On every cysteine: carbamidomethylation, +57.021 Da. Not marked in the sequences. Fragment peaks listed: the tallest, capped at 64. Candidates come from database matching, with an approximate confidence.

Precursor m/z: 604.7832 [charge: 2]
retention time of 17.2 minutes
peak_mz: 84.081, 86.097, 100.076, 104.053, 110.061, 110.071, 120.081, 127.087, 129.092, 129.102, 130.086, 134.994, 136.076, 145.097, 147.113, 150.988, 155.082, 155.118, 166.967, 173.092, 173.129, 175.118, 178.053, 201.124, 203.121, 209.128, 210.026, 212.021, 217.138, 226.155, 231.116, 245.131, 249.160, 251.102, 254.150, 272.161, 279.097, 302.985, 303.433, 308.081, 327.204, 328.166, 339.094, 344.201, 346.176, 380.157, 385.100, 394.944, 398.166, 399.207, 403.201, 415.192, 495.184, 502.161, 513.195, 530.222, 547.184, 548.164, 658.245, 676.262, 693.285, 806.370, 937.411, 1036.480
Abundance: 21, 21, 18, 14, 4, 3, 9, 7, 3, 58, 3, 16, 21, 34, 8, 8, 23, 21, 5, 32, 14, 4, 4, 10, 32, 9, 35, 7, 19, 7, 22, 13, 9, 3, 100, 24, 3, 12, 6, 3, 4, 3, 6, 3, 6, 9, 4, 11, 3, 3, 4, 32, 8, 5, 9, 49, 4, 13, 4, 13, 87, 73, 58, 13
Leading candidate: ATVMLYDD(-h2o)GNK 85%
Modifications: dehydration on D8
Chemical formula: C52H81N13O18S
Calculated monoisotopic mass: 1207.5543 Da
Matched intensity: 75%
Backbone bonds with an ion: 7 of 10
Residues the ladder does not order: A1-T2, D8-N10
Peak annotations:
84.081,Imm-K-17
86.097,Imm-L/I
104.053,Imm-M
129.102,y(1)-18
130.086,y(1)-17
136.076,Imm-Y
145.097,a(2)
147.113,y(1)
155.082,b(2)-18
173.092,b(2)
173.129,int TV-28
201.124,int TV
203.121,int VM-28
217.138,int ML-28
231.116,int VM
245.131,int ML
251.102,int YD-28
254.150,b(3)-18
272.161,b(3)
279.097,int YD
344.201,int VML
398.166,y(4)-17
403.201,b(4)
415.192,y(4)
513.195,y(5)-17
530.222,y(5)
676.262,y(6)-17
693.285,y(6)
806.370,y(7)
937.411,y(8)
1036.480,y(9)

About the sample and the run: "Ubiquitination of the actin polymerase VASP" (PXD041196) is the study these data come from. Derived from Homo sapiens. Sample details: strain: HEK293; material: immunoprecipitated Myc-VASP gel band; genotype: overexpression of Myc-tagged human VASP; treatment: MG-132; dose: 10 µM; time: 1 h; extract: Myc immunoprecipitation. Proteolytic enzyme: trypsin. These are HCD spectra acquired on Q Exactive HF.